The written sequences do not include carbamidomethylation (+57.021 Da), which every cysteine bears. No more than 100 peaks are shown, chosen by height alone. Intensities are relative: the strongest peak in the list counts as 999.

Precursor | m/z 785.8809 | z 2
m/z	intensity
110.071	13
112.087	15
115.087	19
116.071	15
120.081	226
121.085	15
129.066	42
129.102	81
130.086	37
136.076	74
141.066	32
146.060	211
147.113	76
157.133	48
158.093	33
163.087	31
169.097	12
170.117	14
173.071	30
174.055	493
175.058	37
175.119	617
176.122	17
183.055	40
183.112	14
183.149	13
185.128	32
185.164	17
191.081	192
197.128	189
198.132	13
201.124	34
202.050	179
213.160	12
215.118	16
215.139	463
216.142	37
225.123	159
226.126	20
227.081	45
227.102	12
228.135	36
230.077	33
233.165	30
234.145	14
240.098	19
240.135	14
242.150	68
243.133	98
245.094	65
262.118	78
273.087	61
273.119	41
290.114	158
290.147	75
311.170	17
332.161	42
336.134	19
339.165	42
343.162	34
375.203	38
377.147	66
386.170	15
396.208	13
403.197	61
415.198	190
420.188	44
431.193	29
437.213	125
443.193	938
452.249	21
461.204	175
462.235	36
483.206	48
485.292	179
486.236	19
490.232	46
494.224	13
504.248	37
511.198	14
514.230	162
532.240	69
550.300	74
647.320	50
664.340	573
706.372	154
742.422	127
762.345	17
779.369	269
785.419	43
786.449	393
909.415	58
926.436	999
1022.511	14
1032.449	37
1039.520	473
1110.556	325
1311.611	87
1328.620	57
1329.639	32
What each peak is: 112.087 -> Imm-R-NH3, 120.081 -> Imm-F, 121.085 -> Imm-F M+1, 157.133 -> internal AI-CO, 158.093 -> y1-NH3, 175.119 -> y1, 176.122 -> y1 M+1, 185.128 -> internal AI, 215.139 -> a2, 216.142 -> a2 M+1, 225.123 -> b2-H2O, 226.126 -> b2-H2O M+1, 228.135 -> internal NI, 230.077 -> internal DN, 243.133 -> b2, 262.118 -> internal W(diox)A-CO, 273.119 -> y2-NH3, 290.114 -> internal W(diox)A, 290.147 -> y2, 332.161 -> internal LW(diox), 343.162 -> internal DNI, 375.203 -> internal NIF, 377.147 -> internal FDN, 403.197 -> internal LW(diox)A, 420.188 -> y3-NH3, 437.213 -> y3, 443.193 -> b3-H2O, 461.204 -> b3, 490.232 -> internal IFDN, 504.248 -> a4, 514.230 -> b4-H2O, 532.240 -> b4, 550.300 -> y4, 647.320 -> y5-NH3, 664.340 -> y5, 762.345 -> y6-NH3, 779.369 -> y6, 909.415 -> y7-NH3, 926.436 -> y7, 1039.520 -> y8, 1110.556 -> y9, 1311.611 -> y10-NH3, 1328.620 -> y10
Sequence: ELW(diox)AIFDNIFDR
Estimated probability: 0.90
Modifications: dioxidation on W3 | Formula: C73H103N17O22 | Monoisotopic mass: 1569.7464 Da | Mass error: +0.6 ppm | Share of listed intensity explained: 65% | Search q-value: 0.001 | Order not shown by the fragments: E1-L2

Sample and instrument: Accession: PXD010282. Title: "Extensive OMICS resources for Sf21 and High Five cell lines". Species in the dataset: Spodoptera frugiperda and Trichoplusia ni. The sample: strain: Sf21; material: cells; extract: tryptic peptides, high pH reversed-phase prefractionated; method: MaxQuant Andromeda peak list, HCD FTMS. Digested with trypsin. The peak lists were processed by MaxQuant, which moves fragments of known charge to their 1+ m/z.